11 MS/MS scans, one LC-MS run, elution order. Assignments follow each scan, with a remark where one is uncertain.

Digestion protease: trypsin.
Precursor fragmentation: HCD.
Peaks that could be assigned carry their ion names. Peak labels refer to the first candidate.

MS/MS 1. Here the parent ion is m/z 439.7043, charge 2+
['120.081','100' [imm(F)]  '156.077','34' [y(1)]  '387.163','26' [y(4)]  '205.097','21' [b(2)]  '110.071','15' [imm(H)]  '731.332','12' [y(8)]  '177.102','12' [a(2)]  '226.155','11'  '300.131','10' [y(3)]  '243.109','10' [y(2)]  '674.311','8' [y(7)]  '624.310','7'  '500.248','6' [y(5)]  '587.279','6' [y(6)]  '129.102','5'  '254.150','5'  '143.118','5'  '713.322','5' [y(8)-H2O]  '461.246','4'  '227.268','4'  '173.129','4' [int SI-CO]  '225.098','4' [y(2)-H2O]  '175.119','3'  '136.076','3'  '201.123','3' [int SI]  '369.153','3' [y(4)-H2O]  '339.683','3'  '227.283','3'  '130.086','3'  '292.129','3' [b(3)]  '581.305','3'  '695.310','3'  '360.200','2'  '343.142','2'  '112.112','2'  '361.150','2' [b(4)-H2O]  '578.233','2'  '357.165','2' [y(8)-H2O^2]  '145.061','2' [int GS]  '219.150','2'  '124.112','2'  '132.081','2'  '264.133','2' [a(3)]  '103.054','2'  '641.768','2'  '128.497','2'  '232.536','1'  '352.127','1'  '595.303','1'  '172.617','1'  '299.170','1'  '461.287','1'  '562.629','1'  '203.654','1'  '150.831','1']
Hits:
* FGSSISGSH, probability 99%

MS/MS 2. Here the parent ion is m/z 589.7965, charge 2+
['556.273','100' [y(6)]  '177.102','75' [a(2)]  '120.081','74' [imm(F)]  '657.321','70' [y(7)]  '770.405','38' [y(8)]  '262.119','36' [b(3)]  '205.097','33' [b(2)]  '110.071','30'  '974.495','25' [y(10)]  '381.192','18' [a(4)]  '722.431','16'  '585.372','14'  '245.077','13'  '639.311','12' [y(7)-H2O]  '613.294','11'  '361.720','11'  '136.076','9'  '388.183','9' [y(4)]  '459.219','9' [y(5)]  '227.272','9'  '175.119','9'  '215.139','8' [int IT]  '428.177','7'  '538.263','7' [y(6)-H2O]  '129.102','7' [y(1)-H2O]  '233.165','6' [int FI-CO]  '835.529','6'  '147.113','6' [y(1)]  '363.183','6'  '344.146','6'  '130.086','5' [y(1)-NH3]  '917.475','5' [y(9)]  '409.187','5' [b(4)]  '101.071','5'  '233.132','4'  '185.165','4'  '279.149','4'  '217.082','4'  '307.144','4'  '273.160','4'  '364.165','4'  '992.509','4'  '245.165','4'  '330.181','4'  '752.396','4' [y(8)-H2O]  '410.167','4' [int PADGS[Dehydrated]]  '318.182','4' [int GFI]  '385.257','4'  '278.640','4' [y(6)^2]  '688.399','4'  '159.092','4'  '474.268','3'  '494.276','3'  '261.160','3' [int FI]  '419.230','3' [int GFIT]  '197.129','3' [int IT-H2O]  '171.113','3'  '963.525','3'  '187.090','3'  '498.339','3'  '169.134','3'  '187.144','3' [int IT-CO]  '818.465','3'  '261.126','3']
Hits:
* GFGFITPADGS[Dehydrated]K, probability 70%
* GFGFITPAD[Dehydrated]GSK, probability 20%

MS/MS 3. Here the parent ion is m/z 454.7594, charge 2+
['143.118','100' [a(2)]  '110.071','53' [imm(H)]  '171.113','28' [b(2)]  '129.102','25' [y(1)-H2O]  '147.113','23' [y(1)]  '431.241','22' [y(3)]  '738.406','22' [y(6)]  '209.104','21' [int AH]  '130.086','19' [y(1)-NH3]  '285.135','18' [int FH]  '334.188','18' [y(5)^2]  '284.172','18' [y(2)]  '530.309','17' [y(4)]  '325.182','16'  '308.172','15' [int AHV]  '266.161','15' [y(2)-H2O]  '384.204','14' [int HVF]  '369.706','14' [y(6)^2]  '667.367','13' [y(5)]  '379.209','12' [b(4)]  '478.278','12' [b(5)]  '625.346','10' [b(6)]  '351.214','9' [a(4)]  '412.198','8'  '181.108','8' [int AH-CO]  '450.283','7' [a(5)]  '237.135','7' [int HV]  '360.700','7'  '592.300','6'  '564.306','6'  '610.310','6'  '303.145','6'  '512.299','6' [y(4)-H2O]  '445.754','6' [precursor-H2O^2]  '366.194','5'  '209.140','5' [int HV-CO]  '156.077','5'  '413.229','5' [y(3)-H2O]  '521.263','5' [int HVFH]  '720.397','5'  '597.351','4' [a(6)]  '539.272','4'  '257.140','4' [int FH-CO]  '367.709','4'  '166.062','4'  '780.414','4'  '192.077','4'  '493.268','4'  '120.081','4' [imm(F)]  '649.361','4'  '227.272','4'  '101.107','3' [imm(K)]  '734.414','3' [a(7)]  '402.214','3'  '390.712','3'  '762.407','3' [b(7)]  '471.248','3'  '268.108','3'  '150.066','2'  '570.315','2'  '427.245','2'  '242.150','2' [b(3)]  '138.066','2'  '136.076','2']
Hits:
* GIAHVFHK, probability 99%

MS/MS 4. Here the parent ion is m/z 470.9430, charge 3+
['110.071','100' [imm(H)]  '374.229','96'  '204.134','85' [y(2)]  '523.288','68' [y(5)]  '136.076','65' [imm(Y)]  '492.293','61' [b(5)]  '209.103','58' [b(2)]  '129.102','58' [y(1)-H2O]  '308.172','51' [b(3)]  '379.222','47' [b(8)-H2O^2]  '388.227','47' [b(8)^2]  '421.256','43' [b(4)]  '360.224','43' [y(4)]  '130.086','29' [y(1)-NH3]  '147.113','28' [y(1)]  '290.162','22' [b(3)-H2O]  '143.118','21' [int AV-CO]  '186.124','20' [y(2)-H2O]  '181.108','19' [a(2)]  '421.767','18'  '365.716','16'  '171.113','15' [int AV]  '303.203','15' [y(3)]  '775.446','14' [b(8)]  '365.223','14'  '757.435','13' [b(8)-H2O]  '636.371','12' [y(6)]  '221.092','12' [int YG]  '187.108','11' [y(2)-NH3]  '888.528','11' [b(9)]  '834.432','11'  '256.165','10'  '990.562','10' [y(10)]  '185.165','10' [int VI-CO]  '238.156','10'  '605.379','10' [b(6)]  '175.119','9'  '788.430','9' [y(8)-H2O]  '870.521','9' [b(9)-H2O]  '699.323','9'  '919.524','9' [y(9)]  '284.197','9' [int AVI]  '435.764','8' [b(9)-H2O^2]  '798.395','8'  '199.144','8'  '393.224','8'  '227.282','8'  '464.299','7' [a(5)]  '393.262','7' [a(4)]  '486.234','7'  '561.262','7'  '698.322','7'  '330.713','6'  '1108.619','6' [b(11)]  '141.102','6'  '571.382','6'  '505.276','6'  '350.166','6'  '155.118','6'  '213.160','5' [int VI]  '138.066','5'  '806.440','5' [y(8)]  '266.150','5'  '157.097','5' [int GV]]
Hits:
* HAVIALT[Dehydrated]SIYGVGK, probability 55%
* HAVIALTS[Dehydrated]IYGVGK, probability 35%

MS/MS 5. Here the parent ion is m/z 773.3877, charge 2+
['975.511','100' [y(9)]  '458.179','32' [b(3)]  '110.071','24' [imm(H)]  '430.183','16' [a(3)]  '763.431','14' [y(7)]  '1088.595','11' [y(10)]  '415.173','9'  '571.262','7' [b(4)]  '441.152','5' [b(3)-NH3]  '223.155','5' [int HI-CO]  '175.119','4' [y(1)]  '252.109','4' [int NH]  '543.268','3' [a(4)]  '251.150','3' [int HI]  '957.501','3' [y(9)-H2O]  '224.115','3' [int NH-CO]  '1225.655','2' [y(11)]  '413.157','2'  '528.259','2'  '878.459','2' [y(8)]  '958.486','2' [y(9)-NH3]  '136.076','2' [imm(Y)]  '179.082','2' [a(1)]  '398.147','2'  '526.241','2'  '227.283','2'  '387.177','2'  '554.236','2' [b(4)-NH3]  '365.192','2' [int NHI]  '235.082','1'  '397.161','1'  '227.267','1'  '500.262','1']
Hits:
* [Carbamyl]-YNHIPDTSSLSIR, probability 85%

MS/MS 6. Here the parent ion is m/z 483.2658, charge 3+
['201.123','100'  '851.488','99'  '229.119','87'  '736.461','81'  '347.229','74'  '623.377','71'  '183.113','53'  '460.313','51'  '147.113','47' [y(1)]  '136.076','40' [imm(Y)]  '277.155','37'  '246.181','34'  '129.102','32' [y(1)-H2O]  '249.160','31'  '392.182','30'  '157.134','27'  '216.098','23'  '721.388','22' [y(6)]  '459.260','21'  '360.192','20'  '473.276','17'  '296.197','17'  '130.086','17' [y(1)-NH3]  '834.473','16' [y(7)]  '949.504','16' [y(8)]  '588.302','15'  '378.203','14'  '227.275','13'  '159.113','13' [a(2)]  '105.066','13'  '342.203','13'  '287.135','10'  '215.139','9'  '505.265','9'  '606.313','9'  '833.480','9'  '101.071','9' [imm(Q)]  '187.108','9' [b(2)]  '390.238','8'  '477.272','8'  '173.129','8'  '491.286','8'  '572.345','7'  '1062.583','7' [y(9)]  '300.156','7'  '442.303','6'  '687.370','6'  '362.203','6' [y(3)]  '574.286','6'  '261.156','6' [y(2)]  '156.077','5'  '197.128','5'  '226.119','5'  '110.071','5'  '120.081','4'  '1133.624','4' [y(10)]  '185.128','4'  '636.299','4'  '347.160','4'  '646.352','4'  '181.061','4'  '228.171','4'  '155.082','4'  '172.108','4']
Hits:
* VSQALDILT[Dehydrated]YTNK, probability 35%

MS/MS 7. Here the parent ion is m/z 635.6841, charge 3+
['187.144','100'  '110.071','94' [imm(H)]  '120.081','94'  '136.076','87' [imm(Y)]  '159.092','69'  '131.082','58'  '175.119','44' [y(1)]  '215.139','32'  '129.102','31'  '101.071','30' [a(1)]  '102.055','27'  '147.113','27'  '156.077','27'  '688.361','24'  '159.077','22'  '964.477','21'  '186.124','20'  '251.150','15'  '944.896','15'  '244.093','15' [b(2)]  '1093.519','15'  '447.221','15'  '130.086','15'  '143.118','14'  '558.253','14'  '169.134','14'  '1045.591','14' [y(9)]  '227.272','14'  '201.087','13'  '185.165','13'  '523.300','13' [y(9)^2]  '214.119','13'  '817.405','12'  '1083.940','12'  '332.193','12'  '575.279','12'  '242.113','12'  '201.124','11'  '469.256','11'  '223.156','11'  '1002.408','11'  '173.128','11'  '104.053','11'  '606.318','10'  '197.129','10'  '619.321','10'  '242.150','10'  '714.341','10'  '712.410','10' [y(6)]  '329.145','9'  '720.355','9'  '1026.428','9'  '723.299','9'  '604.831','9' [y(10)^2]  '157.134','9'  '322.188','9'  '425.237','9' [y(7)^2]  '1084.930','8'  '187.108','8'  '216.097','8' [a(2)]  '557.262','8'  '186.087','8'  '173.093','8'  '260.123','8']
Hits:
* QDIQIVYPVHLNPNVR, probability 50%

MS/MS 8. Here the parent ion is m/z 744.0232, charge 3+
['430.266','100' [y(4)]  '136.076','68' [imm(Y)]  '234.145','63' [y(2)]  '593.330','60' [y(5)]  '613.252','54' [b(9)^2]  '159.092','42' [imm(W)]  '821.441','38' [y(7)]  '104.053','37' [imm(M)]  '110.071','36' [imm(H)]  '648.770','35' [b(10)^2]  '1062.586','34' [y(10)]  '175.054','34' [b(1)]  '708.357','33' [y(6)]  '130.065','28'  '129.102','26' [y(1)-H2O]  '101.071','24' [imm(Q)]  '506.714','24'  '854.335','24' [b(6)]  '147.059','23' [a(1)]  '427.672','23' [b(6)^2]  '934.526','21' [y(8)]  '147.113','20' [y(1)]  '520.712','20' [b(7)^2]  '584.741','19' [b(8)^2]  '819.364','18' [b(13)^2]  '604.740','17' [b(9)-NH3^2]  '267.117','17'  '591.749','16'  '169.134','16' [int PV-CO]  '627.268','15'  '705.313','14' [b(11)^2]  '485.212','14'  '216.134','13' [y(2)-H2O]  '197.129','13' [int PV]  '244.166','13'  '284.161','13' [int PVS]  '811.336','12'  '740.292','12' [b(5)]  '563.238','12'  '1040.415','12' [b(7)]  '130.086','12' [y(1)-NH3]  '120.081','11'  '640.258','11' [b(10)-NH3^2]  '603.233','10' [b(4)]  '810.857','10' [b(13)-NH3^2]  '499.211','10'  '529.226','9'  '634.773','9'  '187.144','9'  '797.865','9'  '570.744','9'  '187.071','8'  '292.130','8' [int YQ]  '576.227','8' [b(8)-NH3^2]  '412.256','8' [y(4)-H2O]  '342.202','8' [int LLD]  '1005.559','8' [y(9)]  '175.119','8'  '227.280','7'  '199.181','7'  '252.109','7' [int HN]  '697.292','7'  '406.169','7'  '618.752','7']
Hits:
* [Carbamyl]-MYQHHNWQGALLDYPVSK, probability 85%

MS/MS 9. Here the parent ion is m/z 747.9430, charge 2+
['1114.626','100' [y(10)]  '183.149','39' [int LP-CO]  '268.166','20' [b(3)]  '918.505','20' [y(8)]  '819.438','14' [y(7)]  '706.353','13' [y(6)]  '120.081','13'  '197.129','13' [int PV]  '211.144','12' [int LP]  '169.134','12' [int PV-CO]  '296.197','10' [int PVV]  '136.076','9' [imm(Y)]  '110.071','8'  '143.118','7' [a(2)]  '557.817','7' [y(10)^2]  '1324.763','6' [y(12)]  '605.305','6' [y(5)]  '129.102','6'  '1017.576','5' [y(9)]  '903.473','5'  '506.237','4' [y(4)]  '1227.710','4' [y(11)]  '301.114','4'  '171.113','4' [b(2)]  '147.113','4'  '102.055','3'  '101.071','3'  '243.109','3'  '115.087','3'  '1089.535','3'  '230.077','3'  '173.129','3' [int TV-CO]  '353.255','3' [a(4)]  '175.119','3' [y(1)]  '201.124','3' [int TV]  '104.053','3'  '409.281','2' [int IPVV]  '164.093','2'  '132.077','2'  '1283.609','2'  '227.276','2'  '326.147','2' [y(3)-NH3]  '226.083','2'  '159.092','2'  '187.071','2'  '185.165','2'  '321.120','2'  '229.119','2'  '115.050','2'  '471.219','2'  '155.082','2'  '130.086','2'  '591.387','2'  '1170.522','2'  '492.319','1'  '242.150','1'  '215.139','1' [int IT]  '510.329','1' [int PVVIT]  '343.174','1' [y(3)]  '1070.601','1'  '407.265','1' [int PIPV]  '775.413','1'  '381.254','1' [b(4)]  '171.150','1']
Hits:
* GLPIPVVITVYAD[Dehydrated]R, probability 85%

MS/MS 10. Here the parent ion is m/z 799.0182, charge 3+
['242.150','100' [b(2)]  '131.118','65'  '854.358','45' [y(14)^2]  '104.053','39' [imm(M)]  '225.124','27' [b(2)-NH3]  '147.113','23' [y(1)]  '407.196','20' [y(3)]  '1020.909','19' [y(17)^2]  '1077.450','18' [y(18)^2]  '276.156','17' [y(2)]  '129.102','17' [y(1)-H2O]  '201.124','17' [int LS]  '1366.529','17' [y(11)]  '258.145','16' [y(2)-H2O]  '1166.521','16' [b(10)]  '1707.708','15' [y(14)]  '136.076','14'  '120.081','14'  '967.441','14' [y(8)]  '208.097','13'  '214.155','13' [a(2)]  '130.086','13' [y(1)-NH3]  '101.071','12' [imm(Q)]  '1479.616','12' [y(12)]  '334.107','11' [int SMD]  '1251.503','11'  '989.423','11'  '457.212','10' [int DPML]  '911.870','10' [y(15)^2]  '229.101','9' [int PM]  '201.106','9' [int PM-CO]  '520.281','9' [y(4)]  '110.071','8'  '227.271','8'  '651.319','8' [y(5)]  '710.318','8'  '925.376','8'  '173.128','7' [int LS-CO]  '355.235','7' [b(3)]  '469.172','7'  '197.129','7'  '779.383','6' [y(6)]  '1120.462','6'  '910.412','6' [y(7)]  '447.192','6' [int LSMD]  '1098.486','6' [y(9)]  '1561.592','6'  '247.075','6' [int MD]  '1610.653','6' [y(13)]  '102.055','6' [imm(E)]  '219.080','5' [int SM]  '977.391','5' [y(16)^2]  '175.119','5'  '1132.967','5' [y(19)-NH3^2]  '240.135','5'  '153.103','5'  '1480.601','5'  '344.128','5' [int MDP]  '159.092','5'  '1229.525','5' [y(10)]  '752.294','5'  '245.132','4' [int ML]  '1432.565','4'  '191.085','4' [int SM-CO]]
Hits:
* LQLSMDPMLDMMGMQMLMEK, carrying a sodium ion in place of a proton (+21.982 Da) at an undetermined site, probability 90%

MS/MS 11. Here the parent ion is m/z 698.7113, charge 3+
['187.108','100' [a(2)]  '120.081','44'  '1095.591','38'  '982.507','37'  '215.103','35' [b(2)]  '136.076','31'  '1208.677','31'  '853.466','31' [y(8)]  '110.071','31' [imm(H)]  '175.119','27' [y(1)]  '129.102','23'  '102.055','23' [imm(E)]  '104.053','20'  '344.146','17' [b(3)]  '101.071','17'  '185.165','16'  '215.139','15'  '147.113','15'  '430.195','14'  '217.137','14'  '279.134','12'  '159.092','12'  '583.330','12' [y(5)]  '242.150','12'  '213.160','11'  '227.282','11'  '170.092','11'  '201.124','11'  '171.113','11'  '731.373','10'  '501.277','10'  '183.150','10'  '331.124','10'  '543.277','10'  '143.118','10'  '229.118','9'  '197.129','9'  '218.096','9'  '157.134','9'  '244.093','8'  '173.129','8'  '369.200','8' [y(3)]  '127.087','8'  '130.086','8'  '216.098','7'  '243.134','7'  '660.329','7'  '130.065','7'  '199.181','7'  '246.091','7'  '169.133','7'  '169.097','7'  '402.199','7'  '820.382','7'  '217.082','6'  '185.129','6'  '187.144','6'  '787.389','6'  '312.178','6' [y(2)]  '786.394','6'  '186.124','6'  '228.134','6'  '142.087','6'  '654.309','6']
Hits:
* DVEIDTN[Deamidated]VIIKGNVTLGHR, probability 70%